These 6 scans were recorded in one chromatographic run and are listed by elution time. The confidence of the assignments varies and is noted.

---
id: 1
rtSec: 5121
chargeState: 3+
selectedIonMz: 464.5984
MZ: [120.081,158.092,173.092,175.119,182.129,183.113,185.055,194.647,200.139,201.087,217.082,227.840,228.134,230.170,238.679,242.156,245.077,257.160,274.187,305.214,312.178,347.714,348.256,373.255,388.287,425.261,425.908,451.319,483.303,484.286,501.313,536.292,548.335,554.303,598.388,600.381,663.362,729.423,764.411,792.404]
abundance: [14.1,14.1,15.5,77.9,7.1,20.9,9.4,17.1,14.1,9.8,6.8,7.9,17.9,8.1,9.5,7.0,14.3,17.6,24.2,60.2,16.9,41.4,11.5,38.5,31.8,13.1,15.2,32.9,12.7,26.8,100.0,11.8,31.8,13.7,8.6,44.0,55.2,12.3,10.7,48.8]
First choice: K[TMTpro]DDEVQVVR (0.90); [TMTpro]-KDDEVQVVR (0.05)
Precursor neutral mass: 1390.773 Da
Peak identities, assuming the first: y4 501.313, y1 175.119, whole tag 305.214, b3 663.362, b4 792.404, y5 600.381, y3 373.255, b2 548.335, y4-NH3 484.286, y2 274.187, internal VQ 228.134, y2-NH3 257.160, internal DE 245.077, y1-NH3 158.092, internal VQ-CO 200.139, y4-H2O 483.303, y6 729.423, a4 764.411, internal DE-CO 217.082

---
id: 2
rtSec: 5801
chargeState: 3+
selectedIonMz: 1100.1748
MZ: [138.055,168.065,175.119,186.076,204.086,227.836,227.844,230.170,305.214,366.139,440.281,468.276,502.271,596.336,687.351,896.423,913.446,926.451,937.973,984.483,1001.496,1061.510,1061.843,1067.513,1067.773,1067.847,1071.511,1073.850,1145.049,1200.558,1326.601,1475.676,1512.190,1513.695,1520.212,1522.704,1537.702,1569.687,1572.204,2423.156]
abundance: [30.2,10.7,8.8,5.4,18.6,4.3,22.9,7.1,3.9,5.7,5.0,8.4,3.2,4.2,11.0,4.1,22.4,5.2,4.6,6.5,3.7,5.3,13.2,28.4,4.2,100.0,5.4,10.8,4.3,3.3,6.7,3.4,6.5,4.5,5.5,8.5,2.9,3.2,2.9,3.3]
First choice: [TMTpro]-YQNSESGEK[TMTpro]NEGS[Phospho]ESAPEGQAQQR (0.99)
Organism: Homo sapiens; Precursor neutral mass: 3297.503 Da
Peak identities: precursor-H3PO4 3+ 13C 1067.847, precursor-H3PO4 3+ 1067.513, y8 913.446, y6 687.351, y1 175.119, b1 468.276, y13-H3PO4 1326.601, y9 984.483, y10 1071.511, b5 926.451, a1 440.281, b11 2+ 937.973, b2 596.336, y8-NH3 896.423, whole tag 305.214, y16-H3PO4 2+ 1001.496, y11 1200.558, y4 502.271, y15-H3PO4 1569.687

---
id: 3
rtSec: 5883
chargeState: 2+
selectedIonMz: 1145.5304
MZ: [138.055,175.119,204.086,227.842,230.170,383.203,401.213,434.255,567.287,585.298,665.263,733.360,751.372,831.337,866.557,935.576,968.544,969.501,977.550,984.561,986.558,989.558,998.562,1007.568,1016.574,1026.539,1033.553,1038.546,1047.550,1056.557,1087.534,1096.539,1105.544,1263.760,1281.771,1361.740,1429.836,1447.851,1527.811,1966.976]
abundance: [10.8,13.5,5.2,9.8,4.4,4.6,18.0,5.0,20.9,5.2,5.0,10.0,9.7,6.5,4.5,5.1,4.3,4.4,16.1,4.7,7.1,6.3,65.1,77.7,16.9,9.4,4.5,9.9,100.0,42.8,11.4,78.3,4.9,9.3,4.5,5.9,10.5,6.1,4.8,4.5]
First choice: [TMTpro]-EK[TMTpro]S[Phospho]ATRPS[Phospho]PS[Phospho]PER (0.85); [TMTpro]-EK[TMTpro]SAT[Phospho]RPS[Phospho]PS[Phospho]PER (0.10)
Organism: Homo sapiens; Precursor neutral mass: 2289.046 Da
Peak identities, assuming the first: precursor-H3PO4 2+ 1096.539, y5-H3PO4 567.287, y3 401.213, y1 175.119, b6-H3PO4 1263.760, y7-H3PO4 831.337, b6 1361.740, b3-H3PO4 935.576, y5 665.263, b1 434.255, b8-H3PO4 1527.811, y3-H2O 383.203, b3 1033.553, b2 866.557

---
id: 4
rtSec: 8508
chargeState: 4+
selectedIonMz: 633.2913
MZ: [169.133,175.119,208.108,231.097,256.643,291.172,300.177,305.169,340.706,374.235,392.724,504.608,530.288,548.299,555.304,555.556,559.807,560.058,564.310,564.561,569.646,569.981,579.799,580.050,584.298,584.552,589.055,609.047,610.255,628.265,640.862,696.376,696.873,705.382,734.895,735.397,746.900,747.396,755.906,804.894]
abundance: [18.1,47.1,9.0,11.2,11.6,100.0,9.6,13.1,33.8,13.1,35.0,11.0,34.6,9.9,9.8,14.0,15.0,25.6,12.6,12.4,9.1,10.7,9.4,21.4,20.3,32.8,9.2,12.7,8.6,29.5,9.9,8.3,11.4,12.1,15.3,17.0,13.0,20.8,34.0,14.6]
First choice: [TMTpro]-S[Phospho]SS[Phospho]PVTELASRS[Phospho]PIRQDR (0.50); [TMTpro]-SS[Phospho]S[Phospho]PVTELASRS[Phospho]PIRQDR (0.20); [TMTpro]-S[Phospho]S[Phospho]SPVTELASRS[Phospho]PIRQDR (0.10)
Precursor neutral mass: 2529.136 Da
Peak identities, assuming the first: y1 175.119, y6 2+ 392.724, y13-H3PO4 2+ 755.906, b3-H3PO4 628.265, y13 2+ 804.894, y12-H3PO4 2+ 705.382, y11-H3PO4 2+ 640.862

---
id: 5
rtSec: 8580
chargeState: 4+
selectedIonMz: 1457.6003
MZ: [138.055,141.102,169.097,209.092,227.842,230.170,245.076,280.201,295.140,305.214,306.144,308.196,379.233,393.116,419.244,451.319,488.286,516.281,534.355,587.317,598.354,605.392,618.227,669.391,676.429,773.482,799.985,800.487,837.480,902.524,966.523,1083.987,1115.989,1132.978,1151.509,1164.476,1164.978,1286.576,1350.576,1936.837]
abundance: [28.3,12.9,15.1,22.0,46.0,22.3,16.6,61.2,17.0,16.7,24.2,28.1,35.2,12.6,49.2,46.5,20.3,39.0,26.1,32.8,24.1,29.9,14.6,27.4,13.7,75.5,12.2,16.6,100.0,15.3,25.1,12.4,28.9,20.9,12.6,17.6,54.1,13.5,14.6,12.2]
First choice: [TMTpro]-NAK[TMTpro]K[TMTpro]EDS[Phospho]DEEEDDDS[Phospho]EEDEEDDEDEDEDEDEIEPAAM[Oxidation]K[TMTpro] at M+2 (0.60)
Precursor neutral mass: 5826.372 Da (M+2 peak)
Peak identities: y5 837.480, y5-CH4SO 773.482, y5 2+ 419.244, y1 451.319, y3-CH4SO 605.392, y3 669.391, y2-CH4SO 534.355, y6 966.523, y2 598.354, whole tag 305.214, b6 2+ 13C 800.487, y6-CH4SO 902.524, y4-CH4SO 676.429, b6 2+ 799.985

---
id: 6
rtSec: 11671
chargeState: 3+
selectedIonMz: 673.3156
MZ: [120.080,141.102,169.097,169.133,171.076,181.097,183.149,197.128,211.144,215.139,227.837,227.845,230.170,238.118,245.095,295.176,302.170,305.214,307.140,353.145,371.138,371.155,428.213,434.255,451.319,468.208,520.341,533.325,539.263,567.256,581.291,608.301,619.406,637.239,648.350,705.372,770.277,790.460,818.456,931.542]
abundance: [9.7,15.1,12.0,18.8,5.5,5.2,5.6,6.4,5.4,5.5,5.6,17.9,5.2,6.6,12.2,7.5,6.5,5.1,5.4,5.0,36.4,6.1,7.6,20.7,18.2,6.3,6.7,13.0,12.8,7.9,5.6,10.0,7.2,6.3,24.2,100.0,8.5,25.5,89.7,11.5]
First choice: [TMTpro]-EVDGLLTSEPM[Oxidation]GS[Phospho]PVS (0.90); [TMTpro]-EVDGLLTS[Phospho]EPM[Oxidation]GSPVS (0.05)
Organism: Homo sapiens; Precursor neutral mass: 2016.925 Da
Peak identities, assuming the first: b4 705.372, b5 818.456, a5 790.460, b3 648.350, b1 434.255, internal PV-CO 169.133, b2 533.325, internal PM[Oxidation] 245.095, b6 931.542, y7 770.277, y5-H3PO4 428.213, y3 302.170, internal PV 197.128, internal LT 215.139, whole tag 305.214

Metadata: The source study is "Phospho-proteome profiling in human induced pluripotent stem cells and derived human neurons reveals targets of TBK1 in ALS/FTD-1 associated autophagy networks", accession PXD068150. Source species: Homo sapiens. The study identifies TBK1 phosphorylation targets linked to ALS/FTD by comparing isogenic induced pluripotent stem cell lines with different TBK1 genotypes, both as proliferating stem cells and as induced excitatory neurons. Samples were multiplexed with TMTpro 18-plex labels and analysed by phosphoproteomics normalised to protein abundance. Sample details: method: TMTpro 18-plex, Orbitrap HCD MS2. enzyme=trypsin. Note that fragmentation was by HCD.